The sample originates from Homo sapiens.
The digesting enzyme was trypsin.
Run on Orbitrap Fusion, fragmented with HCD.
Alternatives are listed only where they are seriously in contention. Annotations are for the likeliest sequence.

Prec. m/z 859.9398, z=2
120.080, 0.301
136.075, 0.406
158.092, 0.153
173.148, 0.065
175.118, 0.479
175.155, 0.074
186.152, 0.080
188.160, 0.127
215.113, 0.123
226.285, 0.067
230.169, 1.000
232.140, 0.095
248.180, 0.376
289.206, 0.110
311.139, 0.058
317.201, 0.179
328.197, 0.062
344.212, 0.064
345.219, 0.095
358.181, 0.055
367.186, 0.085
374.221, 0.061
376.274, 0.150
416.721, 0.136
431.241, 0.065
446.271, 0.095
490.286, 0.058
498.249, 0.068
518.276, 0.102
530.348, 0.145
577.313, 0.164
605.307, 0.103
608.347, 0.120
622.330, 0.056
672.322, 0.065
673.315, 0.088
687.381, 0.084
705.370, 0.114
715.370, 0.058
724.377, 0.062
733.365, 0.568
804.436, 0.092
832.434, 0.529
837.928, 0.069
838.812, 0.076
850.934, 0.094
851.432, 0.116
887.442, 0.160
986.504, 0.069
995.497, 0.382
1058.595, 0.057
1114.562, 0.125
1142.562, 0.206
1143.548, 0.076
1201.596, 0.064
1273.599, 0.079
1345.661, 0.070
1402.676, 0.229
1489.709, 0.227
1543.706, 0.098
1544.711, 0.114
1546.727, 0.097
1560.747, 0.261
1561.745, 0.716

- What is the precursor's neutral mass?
  The neutral mass is 1717.865 Da, from (m/z − 1.00728) × 2.

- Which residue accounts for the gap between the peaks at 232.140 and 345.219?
  Taking the difference yields 113.079, in agreement with leucine or isoleucine (L/I), residue mass 113.084.

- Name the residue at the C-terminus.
  Arginine, R.

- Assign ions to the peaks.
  {"y1 +R": 175.12, "y2 +G": 232.14, "y3 +L": 345.22, "y4 +T": 446.27, "y5 +M": 577.31, "y6 +F": 724.38, "y7 +Y": 887.44, "y8 +V": 986.50, "y9 +Q": 1114.56, "y10 +S": 1201.60, "y12 +GS": 1345.66, "y13 +G": 1402.68, "b1 +[TMT6plex]-S": 317.20, "b2 +G": 374.22, "b3 +G": 431.24, "b4 +S": 518.28, "b5 +S": 605.31, "b6 +Q": 733.37, "b7 +V": 832.43, "b8 +Y": 995.50, "b9 +F": 1142.56, "b10 +M": 1273.60, "y1-NH3": 158.09, "y2-NH3": 215.11, "y3-NH3": 328.20, "a1": 289.21, "a6": 705.37, "a7": 804.44, "parent-H2O^2+": 850.93, "parent-NH3^2+": 851.43, "internal YF": 311.14, "F immonium": 120.08, "Y immonium": 136.08, "intact tag": 230.17}

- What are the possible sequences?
  * [TMT6plex]-SGGSSQVYFMTLGR, 0.99

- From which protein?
  Mitogen-activated protein kinase kinase kinase kinase 4 (MAP4K4, O95819), residues 1220 to 1233.

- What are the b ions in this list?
  b1, b2, b3, b4, b5, b6, b7, b8, b9 and b10.